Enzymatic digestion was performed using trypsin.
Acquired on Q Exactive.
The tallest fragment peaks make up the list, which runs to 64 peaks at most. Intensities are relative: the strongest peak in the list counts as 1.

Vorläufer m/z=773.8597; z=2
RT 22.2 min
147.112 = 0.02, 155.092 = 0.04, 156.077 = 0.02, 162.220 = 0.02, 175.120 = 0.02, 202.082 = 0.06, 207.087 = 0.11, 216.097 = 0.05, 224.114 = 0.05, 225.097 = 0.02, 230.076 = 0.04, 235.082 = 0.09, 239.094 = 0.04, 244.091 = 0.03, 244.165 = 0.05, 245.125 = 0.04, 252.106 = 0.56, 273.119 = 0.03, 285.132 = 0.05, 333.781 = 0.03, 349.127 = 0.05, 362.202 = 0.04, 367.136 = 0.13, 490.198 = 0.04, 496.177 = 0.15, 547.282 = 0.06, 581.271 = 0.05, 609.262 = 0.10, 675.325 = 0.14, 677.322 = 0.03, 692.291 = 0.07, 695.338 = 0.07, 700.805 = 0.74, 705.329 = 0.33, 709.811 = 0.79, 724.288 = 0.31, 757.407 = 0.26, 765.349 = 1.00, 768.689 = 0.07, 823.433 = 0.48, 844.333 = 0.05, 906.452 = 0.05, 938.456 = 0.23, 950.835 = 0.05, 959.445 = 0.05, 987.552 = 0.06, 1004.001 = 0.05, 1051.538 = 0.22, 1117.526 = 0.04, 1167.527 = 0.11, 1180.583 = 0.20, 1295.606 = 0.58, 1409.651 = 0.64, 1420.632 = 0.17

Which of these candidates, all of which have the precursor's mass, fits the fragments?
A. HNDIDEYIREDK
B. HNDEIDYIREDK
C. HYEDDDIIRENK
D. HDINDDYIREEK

(B)
Matched b and y ions per candidate: 11 for A, 15 for B, 5 for C and 4 for D.

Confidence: 0.99
What each peak is:
precursor-NH3 2+: 765.349
b11 2+: 700.805
y11: 1409.651
y10: 1295.606
b2: 252.106
y6: 823.433
y11 2+: 705.329
b6: 724.288
y7: 938.456
y8: 1051.538
y9: 1180.583
b4: 496.177
b3: 367.136
b5: 609.262
b2-NH3: 235.082
b11-NH3 2+: 692.291
y4: 547.282
int ND-CO: 202.082
b3-H2O: 349.127
a2: 224.114
int ND: 230.076
y1: 147.112